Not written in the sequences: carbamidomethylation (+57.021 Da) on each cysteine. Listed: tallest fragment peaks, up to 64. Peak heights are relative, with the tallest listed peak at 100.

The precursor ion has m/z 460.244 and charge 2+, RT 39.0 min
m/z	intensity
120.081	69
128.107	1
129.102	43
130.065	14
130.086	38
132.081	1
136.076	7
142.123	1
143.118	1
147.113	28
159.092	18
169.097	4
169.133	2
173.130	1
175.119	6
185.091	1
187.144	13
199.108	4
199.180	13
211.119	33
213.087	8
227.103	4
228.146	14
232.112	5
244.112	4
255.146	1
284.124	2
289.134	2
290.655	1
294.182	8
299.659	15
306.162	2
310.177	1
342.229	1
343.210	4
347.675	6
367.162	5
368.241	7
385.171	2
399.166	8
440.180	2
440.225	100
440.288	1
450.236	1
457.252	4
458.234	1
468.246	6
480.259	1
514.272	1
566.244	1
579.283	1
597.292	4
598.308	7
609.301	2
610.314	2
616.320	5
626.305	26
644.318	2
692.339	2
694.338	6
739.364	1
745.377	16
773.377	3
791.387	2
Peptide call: ARPDWFK (fairly high)
PTMs: none; Share of listed intensity explained: 71%; Cleavages seen: 4 of 6; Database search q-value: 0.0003; Source protein: Cobalamin biosynthesis protein CbiM, putative (TDE_2131, Q73KT6); Residues: 188-194; Precursor neutral mass: 918.473 Da
Ions assigned: y1 147.113 | y2 294.182 | y3 480.259 | y5 692.339 | b2 228.146 | b4 440.225 | b5 626.305 | b6 773.377 | y1-H2O 129.102 | y1-NH3 130.086 | b2-NH3 211.119 | a5 598.308 | a6 745.377 | PD-CO internal 185.091 | PD internal 213.087 | PDW internal 399.166 | imm. F 120.081 | imm. W 159.092

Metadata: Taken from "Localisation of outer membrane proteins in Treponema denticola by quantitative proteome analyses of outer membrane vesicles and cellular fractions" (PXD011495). Sample organism: Treponema denticola ATCC 35405. Sample details: strain: ATCC 35405. Peptides were produced with trypsin as the protease. MS2 spectra: HCD, acquired on Q Exactive.